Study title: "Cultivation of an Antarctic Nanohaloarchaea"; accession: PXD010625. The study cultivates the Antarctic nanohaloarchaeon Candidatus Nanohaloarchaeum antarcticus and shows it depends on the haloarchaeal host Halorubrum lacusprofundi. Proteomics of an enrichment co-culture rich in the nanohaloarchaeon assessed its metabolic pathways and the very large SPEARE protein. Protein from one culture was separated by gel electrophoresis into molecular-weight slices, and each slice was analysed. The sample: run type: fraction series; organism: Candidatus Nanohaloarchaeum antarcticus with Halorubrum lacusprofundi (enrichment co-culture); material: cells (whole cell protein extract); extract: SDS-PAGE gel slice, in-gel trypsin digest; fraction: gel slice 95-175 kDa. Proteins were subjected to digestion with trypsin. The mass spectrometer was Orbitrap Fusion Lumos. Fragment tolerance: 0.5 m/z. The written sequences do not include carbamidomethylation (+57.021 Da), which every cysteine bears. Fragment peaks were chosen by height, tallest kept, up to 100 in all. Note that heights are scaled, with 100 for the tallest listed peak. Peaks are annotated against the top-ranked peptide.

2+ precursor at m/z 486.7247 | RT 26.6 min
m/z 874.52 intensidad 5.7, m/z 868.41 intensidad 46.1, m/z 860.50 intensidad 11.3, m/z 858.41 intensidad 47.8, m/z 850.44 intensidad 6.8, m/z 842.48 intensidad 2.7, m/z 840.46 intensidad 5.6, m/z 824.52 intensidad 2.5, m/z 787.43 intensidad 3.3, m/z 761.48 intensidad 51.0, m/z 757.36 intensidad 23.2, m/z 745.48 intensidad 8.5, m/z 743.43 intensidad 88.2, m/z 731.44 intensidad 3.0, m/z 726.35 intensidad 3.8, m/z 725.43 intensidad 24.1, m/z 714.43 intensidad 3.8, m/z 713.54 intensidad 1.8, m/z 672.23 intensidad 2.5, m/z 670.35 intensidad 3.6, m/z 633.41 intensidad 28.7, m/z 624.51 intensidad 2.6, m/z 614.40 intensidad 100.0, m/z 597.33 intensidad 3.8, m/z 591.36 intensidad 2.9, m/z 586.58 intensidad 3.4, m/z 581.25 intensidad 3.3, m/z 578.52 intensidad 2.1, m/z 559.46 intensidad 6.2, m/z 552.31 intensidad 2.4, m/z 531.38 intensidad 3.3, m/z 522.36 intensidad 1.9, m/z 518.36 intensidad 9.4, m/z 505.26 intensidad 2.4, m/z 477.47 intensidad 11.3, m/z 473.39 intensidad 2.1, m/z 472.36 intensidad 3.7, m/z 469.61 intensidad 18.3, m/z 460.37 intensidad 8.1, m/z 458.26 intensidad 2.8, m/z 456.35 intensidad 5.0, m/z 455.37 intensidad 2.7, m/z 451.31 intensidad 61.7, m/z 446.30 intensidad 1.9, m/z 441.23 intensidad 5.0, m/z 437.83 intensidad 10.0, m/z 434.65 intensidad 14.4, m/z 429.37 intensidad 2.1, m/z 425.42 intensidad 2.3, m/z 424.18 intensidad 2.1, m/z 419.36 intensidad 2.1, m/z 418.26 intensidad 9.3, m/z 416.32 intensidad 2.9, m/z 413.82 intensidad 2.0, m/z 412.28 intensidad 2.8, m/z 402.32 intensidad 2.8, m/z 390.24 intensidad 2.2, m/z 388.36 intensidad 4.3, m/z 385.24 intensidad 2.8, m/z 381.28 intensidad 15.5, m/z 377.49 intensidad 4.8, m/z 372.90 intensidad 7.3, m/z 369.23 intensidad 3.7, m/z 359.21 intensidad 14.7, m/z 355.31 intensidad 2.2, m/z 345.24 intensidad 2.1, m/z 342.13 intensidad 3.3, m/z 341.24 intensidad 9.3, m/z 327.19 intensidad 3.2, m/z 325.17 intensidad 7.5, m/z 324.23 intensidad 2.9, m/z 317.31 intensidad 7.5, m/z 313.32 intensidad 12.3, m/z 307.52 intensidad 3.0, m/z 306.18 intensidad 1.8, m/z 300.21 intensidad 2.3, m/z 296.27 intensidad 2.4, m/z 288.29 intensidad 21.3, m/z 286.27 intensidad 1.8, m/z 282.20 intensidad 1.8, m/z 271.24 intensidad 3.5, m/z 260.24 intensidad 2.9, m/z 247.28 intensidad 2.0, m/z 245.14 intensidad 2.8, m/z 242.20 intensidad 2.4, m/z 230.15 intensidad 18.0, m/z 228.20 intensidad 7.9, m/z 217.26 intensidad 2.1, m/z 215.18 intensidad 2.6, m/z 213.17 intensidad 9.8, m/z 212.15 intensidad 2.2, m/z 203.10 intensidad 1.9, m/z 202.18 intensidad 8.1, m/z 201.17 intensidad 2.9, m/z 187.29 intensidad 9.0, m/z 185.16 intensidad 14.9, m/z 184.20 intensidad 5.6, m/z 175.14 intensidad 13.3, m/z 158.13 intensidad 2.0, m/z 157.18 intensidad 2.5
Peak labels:
- y1 +R, 175.14
- y2 +L, 288.29
- y3 +Y, 451.31
- y4 +Y, 614.40
- y5 +E, 743.43
- y6 +D, 858.41
- b2 +ND, 230.15
- b3 +E, 359.21
- y1-H2O, 157.18
- y2-NH3, 271.24
- y4-NH3, 597.33
- y5-H2O, 725.43
- y6-H2O, 840.46
- b2-H2O, 212.15
- b2-NH3, 213.17
- b3-H2O, 341.24
- b4-NH3, 505.26
- a2, 202.18
Interpretation: NDEYYLR
Assignment confidence: 0.99
Molecular formula: C43H61N11O15
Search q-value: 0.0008
Neutral mass: 971.435 Da
Order taken from the database: none